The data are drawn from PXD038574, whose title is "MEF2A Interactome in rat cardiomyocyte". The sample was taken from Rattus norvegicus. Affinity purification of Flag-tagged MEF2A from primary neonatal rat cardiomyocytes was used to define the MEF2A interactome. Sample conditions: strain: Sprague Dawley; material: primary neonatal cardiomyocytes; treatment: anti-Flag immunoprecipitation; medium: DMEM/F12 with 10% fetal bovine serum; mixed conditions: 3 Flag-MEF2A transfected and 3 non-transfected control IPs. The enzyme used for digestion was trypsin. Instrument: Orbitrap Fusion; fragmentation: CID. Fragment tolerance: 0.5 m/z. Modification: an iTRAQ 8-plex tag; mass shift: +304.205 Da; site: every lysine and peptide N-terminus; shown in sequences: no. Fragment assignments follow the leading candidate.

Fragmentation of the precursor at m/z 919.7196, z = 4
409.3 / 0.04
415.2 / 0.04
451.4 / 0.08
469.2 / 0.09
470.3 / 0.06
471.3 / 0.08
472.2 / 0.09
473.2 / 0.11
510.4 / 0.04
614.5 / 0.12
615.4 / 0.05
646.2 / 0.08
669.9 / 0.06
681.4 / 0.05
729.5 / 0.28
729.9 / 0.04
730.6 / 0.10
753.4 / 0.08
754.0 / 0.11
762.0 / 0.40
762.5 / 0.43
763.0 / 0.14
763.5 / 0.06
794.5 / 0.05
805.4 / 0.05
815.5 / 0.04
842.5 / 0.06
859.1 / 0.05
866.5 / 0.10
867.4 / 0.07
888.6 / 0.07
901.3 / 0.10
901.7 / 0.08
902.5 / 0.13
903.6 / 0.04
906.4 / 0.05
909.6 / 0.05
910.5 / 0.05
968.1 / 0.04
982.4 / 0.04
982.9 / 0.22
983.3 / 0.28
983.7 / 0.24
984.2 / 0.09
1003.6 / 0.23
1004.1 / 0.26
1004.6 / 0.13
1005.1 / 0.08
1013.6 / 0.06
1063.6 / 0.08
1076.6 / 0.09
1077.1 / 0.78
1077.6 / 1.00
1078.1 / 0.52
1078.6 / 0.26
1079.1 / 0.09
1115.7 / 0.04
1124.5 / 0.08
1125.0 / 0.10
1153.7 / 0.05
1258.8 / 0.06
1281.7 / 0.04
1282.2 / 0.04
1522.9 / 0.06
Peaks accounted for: 451.4 is y1 +K, 614.5 is y2 +Y, 729.5 is y3 +D, 842.5 is y4 +L, 1013.6 is y6 +GN, 1522.9 is y11, 762.0 is y11++, 906.4 is y14++ +AAF, 859.1 is b9++, 968.1 is b11++ +FA, 1003.6 is b12++ +A, 1077.1 is b13++ +F
Best match: FSKEEIDQMFAAFPPDVTGNLDYK as its M+1 isotope, probability 70%; else FSKEEIDQ[Deamidated]MFAAFPPDVTGNLDYK, probability 10%; else something unlisted, probability 20%
The extra dalton could be deamidation or an isotope peak.
Measured neutral mass: 3674.849 Da (M+1 peak)